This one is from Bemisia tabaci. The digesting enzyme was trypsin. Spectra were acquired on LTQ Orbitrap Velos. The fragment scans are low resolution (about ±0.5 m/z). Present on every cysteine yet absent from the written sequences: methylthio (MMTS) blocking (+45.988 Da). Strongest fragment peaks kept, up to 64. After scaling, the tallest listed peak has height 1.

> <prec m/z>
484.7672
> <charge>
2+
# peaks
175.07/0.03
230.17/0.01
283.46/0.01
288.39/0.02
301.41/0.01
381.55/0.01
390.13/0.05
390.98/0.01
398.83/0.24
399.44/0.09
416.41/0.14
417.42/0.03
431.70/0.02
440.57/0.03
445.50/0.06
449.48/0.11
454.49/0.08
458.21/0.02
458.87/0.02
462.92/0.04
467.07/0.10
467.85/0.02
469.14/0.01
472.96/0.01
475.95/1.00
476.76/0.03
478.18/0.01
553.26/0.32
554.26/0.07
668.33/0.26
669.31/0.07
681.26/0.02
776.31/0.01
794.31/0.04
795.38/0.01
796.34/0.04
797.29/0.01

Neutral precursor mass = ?
It comes to 967.520 Da, via (m/z − 1.00728) × 2.

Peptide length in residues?
Its length is 8 residues.

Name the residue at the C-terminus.
That is arginine (R).

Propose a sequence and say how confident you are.
ATKDHQIR (0.99)

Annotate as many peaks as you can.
[(475.95, "prec-H2O²⁺"), (553.26, "y4"), (668.33, "y5"), (398.83, "y6²⁺"), (416.41, "y3 or b4"), (449.48, "y7²⁺"), (669.31, "y5+i"), (554.26, "y4+i"), (794.31, "b7"), (796.34, "y6"), (175.07, "y1"), (288.39, "y2"), (795.38, "b7+i"), (797.29, "y6+i")]

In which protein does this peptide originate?
Myosin heavy chain, muscle (BEMITA_LOCUS1370, A0A9P0A0Z4), residues 971 to 978.

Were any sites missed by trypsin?
Yes: after K3 (1 in all).

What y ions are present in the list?
y1, y2, y4, y5, y6 and y7.

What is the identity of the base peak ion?
The peak at m/z 475.95 is the ion prec-H2O²⁺, which here means the whole peptide after loss of water.